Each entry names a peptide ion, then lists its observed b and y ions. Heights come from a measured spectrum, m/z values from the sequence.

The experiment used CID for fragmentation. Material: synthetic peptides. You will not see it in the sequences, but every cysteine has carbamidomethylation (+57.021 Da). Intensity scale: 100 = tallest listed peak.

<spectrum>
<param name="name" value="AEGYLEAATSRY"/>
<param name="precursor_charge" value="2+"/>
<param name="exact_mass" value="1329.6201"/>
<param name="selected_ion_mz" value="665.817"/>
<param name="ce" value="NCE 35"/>
<ms2>
<ion productMz="201.087" h="2" label="b2"/>
<ion productMz="258.108" h="3" label="b3"/>
<ion productMz="334.672" h="2" label="y6++"/>
<ion productMz="338.182" h="6" label="y2"/>
<ion productMz="421.172" h="6" label="b4"/>
<ion productMz="425.214" h="15" label="y3"/>
<ion productMz="526.262" h="31" label="y4"/>
<ion productMz="534.256" h="12" label="b5"/>
<ion productMz="537.267" h="1" label="y9++"/>
<ion productMz="565.777" h="2" label="y10++"/>
<ion productMz="575.280" h="100" label="b11++"/>
<ion productMz="597.299" h="28" label="y5"/>
<ion productMz="630.299" h="3" label="y11++"/>
<ion productMz="734.336" h="13" label="b7"/>
<ion productMz="797.379" h="40" label="y7"/>
<ion productMz="805.373" h="17" label="b8"/>
<ion productMz="906.420" h="7" label="b9"/>
<ion productMz="910.463" h="31" label="y8"/>
<ion productMz="993.452" h="2" label="b10"/>
<ion productMz="1073.526" h="2" label="y9"/>
<ion productMz="1130.548" h="14" label="y10"/>
<ion productMz="1149.553" h="6" label="b11"/>
</ms2>
</spectrum>

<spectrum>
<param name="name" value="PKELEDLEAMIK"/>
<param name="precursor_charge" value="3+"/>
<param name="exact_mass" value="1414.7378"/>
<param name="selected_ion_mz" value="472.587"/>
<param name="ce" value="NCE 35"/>
<ms2>
<ion productMz="147.113" h="6" label="y1"/>
<ion productMz="226.155" h="5" label="b2"/>
<ion productMz="234.644" h="4" label="b4++"/>
<ion productMz="260.197" h="8" label="y2"/>
<ion productMz="299.166" h="8" label="b5++"/>
<ion productMz="352.704" h="15" label="y6++"/>
<ion productMz="355.198" h="5" label="b3"/>
<ion productMz="356.679" h="37" label="b6++"/>
<ion productMz="391.237" h="15" label="y3"/>
<ion productMz="410.218" h="5" label="y7++"/>
<ion productMz="413.221" h="30" label="b7++"/>
<ion productMz="462.274" h="71" label="y4"/>
<ion productMz="477.743" h="5" label="b8++"/>
<ion productMz="513.261" h="8" label="b9++"/>
<ion productMz="578.781" h="15" label="b10++"/>
<ion productMz="591.317" h="100" label="y5"/>
<ion productMz="595.802" h="3" label="y10++"/>
<ion productMz="597.324" h="19" label="b5"/>
<ion productMz="635.323" h="4" label="b11++"/>
<ion productMz="659.850" h="11" label="y11++"/>
<ion productMz="704.401" h="27" label="y6"/>
<ion productMz="712.351" h="23" label="b6"/>
<ion productMz="819.428" h="21" label="y7"/>
<ion productMz="825.435" h="10" label="b7"/>
<ion productMz="954.478" h="1" label="b8"/>
<ion productMz="1025.515" h="2" label="b9"/>
<ion productMz="1156.555" h="3" label="b10"/>
</ms2>
</spectrum>

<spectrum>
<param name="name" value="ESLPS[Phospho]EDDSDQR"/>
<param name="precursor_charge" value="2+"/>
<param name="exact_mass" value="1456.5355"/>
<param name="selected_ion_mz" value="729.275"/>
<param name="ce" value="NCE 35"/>
<ms2>
<ion productMz="303.178" h="8" label="y2"/>
<ion productMz="330.166" h="2" label="b3"/>
<ion productMz="505.237" h="4" label="y4"/>
<ion productMz="516.169" h="36" label="y8++"/>
<ion productMz="564.696" h="100" label="y9++"/>
<ion productMz="620.263" h="5" label="y5"/>
<ion productMz="621.238" h="10" label="y10++"/>
<ion productMz="664.754" h="1" label="y11++"/>
<ion productMz="735.290" h="2" label="y6"/>
<ion productMz="953.314" h="1" label="b8"/>
<ion productMz="1031.331" h="3" label="y8"/>
<ion productMz="1128.384" h="16" label="y9"/>
<ion productMz="1155.373" h="2" label="b10"/>
</ms2>
</spectrum>

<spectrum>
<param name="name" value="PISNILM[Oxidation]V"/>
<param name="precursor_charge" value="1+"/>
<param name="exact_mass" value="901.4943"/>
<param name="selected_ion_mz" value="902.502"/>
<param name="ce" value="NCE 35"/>
<ms2>
<ion productMz="265.122" h="4" label="y2"/>
<ion productMz="298.176" h="7" label="b3"/>
<ion productMz="378.206" h="11" label="y3"/>
<ion productMz="412.219" h="30" label="b4"/>
<ion productMz="491.290" h="3" label="y4"/>
<ion productMz="525.303" h="100" label="b5"/>
<ion productMz="605.333" h="9" label="y5"/>
<ion productMz="638.387" h="82" label="b6"/>
<ion productMz="692.365" h="18" label="y6"/>
<ion productMz="785.423" h="61" label="b7"/>
<ion productMz="805.449" h="2" label="y7"/>
</ms2>
</spectrum>

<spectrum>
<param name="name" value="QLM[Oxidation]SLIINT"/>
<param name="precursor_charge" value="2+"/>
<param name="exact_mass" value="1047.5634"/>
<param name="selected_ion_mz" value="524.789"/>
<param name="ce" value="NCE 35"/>
<ms2>
<ion productMz="234.108" h="25" label="y2"/>
<ion productMz="347.193" h="63" label="y3"/>
<ion productMz="389.185" h="19" label="b3"/>
<ion productMz="460.277" h="19" label="y4"/>
<ion productMz="476.217" h="6" label="b4"/>
<ion productMz="589.301" h="19" label="b5"/>
<ion productMz="660.393" h="6" label="y6"/>
<ion productMz="702.385" h="100" label="b6"/>
<ion productMz="815.470" h="50" label="b7"/>
<ion productMz="929.512" h="31" label="b8"/>
</ms2>
</spectrum>

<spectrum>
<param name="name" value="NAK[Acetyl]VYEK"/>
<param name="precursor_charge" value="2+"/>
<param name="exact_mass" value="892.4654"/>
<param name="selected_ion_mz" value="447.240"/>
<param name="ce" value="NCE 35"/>
<ms2>
<ion productMz="147.113" h="13" label="y1"/>
<ion productMz="186.087" h="20" label="b2"/>
<ion productMz="228.134" h="2" label="b4++"/>
<ion productMz="276.155" h="8" label="y2"/>
<ion productMz="354.700" h="5" label="y5++"/>
<ion productMz="356.193" h="42" label="b3"/>
<ion productMz="374.187" h="2" label="b6++"/>
<ion productMz="390.219" h="23" label="y6++"/>
<ion productMz="439.219" h="79" label="y3"/>
<ion productMz="455.261" h="9" label="b4"/>
<ion productMz="538.287" h="56" label="y4"/>
<ion productMz="618.325" h="6" label="b5"/>
<ion productMz="708.393" h="100" label="y5"/>
<ion productMz="747.367" h="16" label="b6"/>
<ion productMz="779.430" h="7" label="y6"/>
</ms2>
</spectrum>

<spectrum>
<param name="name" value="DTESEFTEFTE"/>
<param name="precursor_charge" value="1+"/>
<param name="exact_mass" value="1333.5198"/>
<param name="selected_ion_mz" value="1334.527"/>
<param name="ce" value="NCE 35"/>
<ms2>
<ion productMz="525.219" h="2" label="y4"/>
<ion productMz="562.199" h="2" label="b5"/>
<ion productMz="626.267" h="6" label="y5"/>
<ion productMz="709.268" h="10" label="b6"/>
<ion productMz="773.335" h="9" label="y6"/>
<ion productMz="810.315" h="13" label="b7"/>
<ion productMz="902.378" h="3" label="y7"/>
<ion productMz="939.358" h="54" label="b8"/>
<ion productMz="989.410" h="5" label="y8"/>
<ion productMz="1086.426" h="100" label="b9"/>
<ion productMz="1118.452" h="3" label="y9"/>
<ion productMz="1187.474" h="76" label="b10"/>
<ion productMz="1219.500" h="2" label="y10"/>
</ms2>
</spectrum>

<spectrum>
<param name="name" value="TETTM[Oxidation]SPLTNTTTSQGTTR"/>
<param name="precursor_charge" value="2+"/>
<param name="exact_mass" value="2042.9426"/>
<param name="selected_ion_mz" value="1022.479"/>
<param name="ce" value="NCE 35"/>
<ms2>
<ion productMz="433.193" h="2" label="b4"/>
<ion productMz="434.236" h="17" label="y4"/>
<ion productMz="562.294" h="26" label="y5"/>
<ion productMz="580.228" h="3" label="b5"/>
<ion productMz="649.326" h="64" label="y6"/>
<ion productMz="667.260" h="10" label="b6"/>
<ion productMz="689.352" h="3" label="y13++"/>
<ion productMz="732.868" h="3" label="y14++"/>
<ion productMz="750.374" h="35" label="y7"/>
<ion productMz="764.313" h="2" label="b7"/>
<ion productMz="806.386" h="7" label="y15++"/>
<ion productMz="851.422" h="35" label="y8"/>
<ion productMz="856.910" h="27" label="y16++"/>
<ion productMz="877.397" h="14" label="b8"/>
<ion productMz="907.433" h="55" label="y17++"/>
<ion productMz="952.469" h="47" label="y9"/>
<ion productMz="978.445" h="10" label="b9"/>
<ion productMz="1066.512" h="52" label="y10"/>
<ion productMz="1092.488" h="14" label="b10"/>
<ion productMz="1167.560" h="62" label="y11"/>
<ion productMz="1193.535" h="12" label="b11"/>
<ion productMz="1280.644" h="7" label="y12"/>
<ion productMz="1294.583" h="5" label="b12"/>
<ion productMz="1377.697" h="100" label="y13"/>
<ion productMz="1395.631" h="13" label="b13"/>
<ion productMz="1464.729" h="60" label="y14"/>
<ion productMz="1482.663" h="3" label="b14"/>
<ion productMz="1610.721" h="9" label="b15"/>
<ion productMz="1611.764" h="13" label="y15"/>
<ion productMz="1768.791" h="3" label="b17"/>
<ion productMz="1869.838" h="2" label="b18"/>
</ms2>
</spectrum>

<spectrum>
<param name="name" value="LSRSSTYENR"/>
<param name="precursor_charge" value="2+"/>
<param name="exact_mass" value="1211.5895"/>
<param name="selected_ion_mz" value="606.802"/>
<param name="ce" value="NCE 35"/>
<ms2>
<ion productMz="175.119" h="2" label="y1"/>
<ion productMz="201.123" h="2" label="b2"/>
<ion productMz="289.162" h="62" label="y2"/>
<ion productMz="357.224" h="10" label="b3"/>
<ion productMz="418.204" h="3" label="y3"/>
<ion productMz="444.257" h="4" label="b4"/>
<ion productMz="506.744" h="4" label="y8++"/>
<ion productMz="519.746" h="2" label="b9++"/>
<ion productMz="531.289" h="2" label="b5"/>
<ion productMz="550.260" h="3" label="y9++"/>
<ion productMz="581.268" h="8" label="y4"/>
<ion productMz="632.336" h="7" label="b6"/>
<ion productMz="682.315" h="8" label="y5"/>
<ion productMz="769.348" h="12" label="y6"/>
<ion productMz="795.400" h="13" label="b7"/>
<ion productMz="856.380" h="37" label="y7"/>
<ion productMz="924.442" h="100" label="b8"/>
<ion productMz="1038.485" h="16" label="b9"/>
</ms2>
</spectrum>

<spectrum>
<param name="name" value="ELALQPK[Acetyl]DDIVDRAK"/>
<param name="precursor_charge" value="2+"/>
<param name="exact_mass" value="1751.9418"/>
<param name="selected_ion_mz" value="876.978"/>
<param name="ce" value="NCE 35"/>
<ms2>
<ion productMz="314.171" h="4" label="b3"/>
<ion productMz="374.251" h="7" label="y3"/>
<ion productMz="427.255" h="3" label="b4"/>
<ion productMz="469.253" h="1" label="b8++"/>
<ion productMz="489.278" h="5" label="y4"/>
<ion productMz="526.767" h="2" label="b9++"/>
<ion productMz="555.314" h="6" label="b5"/>
<ion productMz="583.309" h="3" label="b10++"/>
<ion productMz="588.346" h="4" label="y5"/>
<ion productMz="599.825" h="11" label="y10++"/>
<ion productMz="632.843" h="2" label="b11++"/>
<ion productMz="663.854" h="5" label="y11++"/>
<ion productMz="690.356" h="1" label="b12++"/>
<ion productMz="701.430" h="16" label="y6"/>
<ion productMz="720.396" h="7" label="y12++"/>
<ion productMz="755.915" h="10" label="y13++"/>
<ion productMz="803.925" h="6" label="b14++"/>
<ion productMz="812.457" h="9" label="y14++"/>
<ion productMz="816.457" h="23" label="y7"/>
<ion productMz="822.472" h="4" label="b7"/>
<ion productMz="931.484" h="4" label="y8"/>
<ion productMz="937.499" h="5" label="b8"/>
<ion productMz="1052.526" h="6" label="b9"/>
<ion productMz="1101.590" h="2" label="y9"/>
<ion productMz="1165.610" h="1" label="b10"/>
<ion productMz="1198.643" h="100" label="y10"/>
<ion productMz="1326.701" h="8" label="y11"/>
<ion productMz="1379.705" h="2" label="b12"/>
<ion productMz="1439.785" h="1" label="y12"/>
<ion productMz="1510.822" h="2" label="y13"/>
<ion productMz="1535.806" h="1" label="b13"/>
<ion productMz="1606.844" h="1" label="b14"/>
</ms2>
</spectrum>

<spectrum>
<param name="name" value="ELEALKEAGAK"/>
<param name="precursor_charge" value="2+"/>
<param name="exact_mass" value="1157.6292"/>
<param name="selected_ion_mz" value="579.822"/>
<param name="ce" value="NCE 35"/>
<ms2>
<ion productMz="243.134" h="12" label="b2"/>
<ion productMz="275.171" h="12" label="y3"/>
<ion productMz="346.208" h="62" label="y4"/>
<ion productMz="394.237" h="25" label="y8++"/>
<ion productMz="443.214" h="12" label="b4"/>
<ion productMz="458.759" h="88" label="y9++"/>
<ion productMz="475.251" h="62" label="y5"/>
<ion productMz="515.301" h="75" label="y10++"/>
<ion productMz="556.298" h="12" label="b5"/>
<ion productMz="603.346" h="100" label="y6"/>
<ion productMz="716.430" h="75" label="y7"/>
<ion productMz="787.467" h="100" label="y8"/>
<ion productMz="813.435" h="38" label="b7"/>
<ion productMz="916.510" h="75" label="y9"/>
<ion productMz="1012.531" h="25" label="b10"/>
</ms2>
</spectrum>

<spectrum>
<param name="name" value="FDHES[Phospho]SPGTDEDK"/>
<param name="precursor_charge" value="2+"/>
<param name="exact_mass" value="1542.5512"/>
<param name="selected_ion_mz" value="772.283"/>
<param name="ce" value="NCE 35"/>
<ms2>
<ion productMz="262.140" h="7" label="y2"/>
<ion productMz="263.103" h="2" label="b2"/>
<ion productMz="391.182" h="10" label="y3"/>
<ion productMz="392.121" h="2" label="b6++"/>
<ion productMz="400.162" h="12" label="b3"/>
<ion productMz="440.647" h="2" label="b7++"/>
<ion productMz="506.209" h="7" label="y4"/>
<ion productMz="508.184" h="1" label="y9++"/>
<ion productMz="529.204" h="23" label="b4"/>
<ion productMz="572.706" h="8" label="y10++"/>
<ion productMz="577.195" h="9" label="b10++"/>
<ion productMz="607.257" h="4" label="y5"/>
<ion productMz="641.235" h="100" label="y11++"/>
<ion productMz="664.278" h="18" label="y6"/>
<ion productMz="696.203" h="8" label="b5"/>
<ion productMz="698.749" h="22" label="y12++"/>
<ion productMz="699.230" h="5" label="b12++"/>
<ion productMz="761.331" h="42" label="y7"/>
<ion productMz="783.234" h="7" label="b6"/>
<ion productMz="848.363" h="34" label="y8"/>
<ion productMz="880.287" h="2" label="b7"/>
<ion productMz="937.309" h="9" label="b8"/>
<ion productMz="1015.362" h="14" label="y9"/>
<ion productMz="1038.356" h="4" label="b9"/>
<ion productMz="1144.404" h="2" label="y10"/>
<ion productMz="1153.383" h="15" label="b10"/>
<ion productMz="1281.463" h="2" label="y11"/>
<ion productMz="1282.426" h="9" label="b11"/>
<ion productMz="1397.453" h="8" label="b12"/>
</ms2>
</spectrum>

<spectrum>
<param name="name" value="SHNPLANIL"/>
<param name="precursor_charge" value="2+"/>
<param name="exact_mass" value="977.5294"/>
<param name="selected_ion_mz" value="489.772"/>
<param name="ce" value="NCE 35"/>
<ms2>
<ion productMz="245.186" h="6" label="y2"/>
<ion productMz="359.229" h="8" label="y3"/>
<ion productMz="367.683" h="5" label="b7++"/>
<ion productMz="424.225" h="100" label="b8++"/>
<ion productMz="430.266" h="6" label="y4"/>
<ion productMz="549.278" h="10" label="b5"/>
<ion productMz="620.315" h="10" label="b6"/>
<ion productMz="640.403" h="1" label="y6"/>
<ion productMz="734.358" h="21" label="b7"/>
<ion productMz="847.442" h="12" label="b8"/>
</ms2>
</spectrum>

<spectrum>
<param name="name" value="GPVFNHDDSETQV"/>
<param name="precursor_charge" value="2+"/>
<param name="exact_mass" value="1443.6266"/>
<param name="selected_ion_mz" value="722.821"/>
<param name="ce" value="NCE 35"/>
<ms2>
<ion productMz="246.145" h="4" label="y2"/>
<ion productMz="347.193" h="6" label="y3"/>
<ion productMz="401.218" h="1" label="b4"/>
<ion productMz="485.207" h="2" label="b9++"/>
<ion productMz="549.728" h="4" label="b10++"/>
<ion productMz="563.267" h="3" label="y5"/>
<ion productMz="600.252" h="8" label="b11++"/>
<ion productMz="645.784" h="2" label="y11++"/>
<ion productMz="652.320" h="8" label="b6"/>
<ion productMz="664.281" h="100" label="b12++"/>
<ion productMz="678.294" h="8" label="y6"/>
<ion productMz="694.310" h="3" label="y12++"/>
<ion productMz="767.347" h="2" label="b7"/>
<ion productMz="882.374" h="4" label="b8"/>
<ion productMz="930.380" h="2" label="y8"/>
<ion productMz="969.406" h="4" label="b9"/>
<ion productMz="1044.423" h="3" label="y9"/>
<ion productMz="1098.449" h="24" label="b10"/>
<ion productMz="1191.491" h="3" label="y10"/>
<ion productMz="1199.496" h="18" label="b11"/>
</ms2>
</spectrum>